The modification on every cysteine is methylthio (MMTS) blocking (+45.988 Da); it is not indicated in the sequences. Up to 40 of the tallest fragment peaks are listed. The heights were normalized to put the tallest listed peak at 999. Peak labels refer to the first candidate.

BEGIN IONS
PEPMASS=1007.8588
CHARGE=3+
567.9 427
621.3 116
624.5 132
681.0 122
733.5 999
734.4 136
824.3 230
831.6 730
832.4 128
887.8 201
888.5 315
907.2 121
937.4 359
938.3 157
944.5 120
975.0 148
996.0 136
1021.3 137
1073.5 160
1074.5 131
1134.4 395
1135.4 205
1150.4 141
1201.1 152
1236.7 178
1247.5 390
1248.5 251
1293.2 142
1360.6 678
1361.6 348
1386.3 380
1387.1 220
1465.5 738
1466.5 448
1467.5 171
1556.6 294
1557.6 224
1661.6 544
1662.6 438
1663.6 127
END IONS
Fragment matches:
ion	m/z
y9	824.3
y10 +I	937.4
y12 +NV	1150.4
y15 +PAF	1465.5
y15^2	733.5
y17 +PV	1661.6
y17^2	831.6
y18^2 +L	887.8
y19^2 +I	944.5
y24^2	1201.1
y25^2 +A	1236.7
y26^2 +L	1293.2
y28^2 +AD	1386.3
b6	621.3
b9 +GND	907.2
b10 +N	1021.3
b11 +I	1134.4
b11^2	567.9
b12 +I	1247.5
b13 +L	1360.6
b13^2	681.0
b15 +PV	1556.6
y10 13C	938.3
b11 13C	1135.4
b12 13C	1248.5
b13 13C	1361.6
y15 13C	1466.5
b15 13C	1557.6
y17 13C	1662.6
Candidate sequences:
* HIADLAGNDNIILPVPAFNVINGGSHAGN[Ammonia-loss]K | speculative, 20%
* HIADLAGNDNIILPVPAFNVIN[Ammonia-loss]GGSHAGNK | speculative, 15%
Observed mass: 3020.555 Da

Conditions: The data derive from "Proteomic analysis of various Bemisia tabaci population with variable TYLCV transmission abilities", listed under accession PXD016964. Biological source: Bemisia tabaci. The sample: material: whole adult insects; medium: cotton seedlings. Cleaved with trypsin. Mass spectrometer: LTQ Orbitrap Velos. The fragment scans are low resolution (about ±0.5 m/z).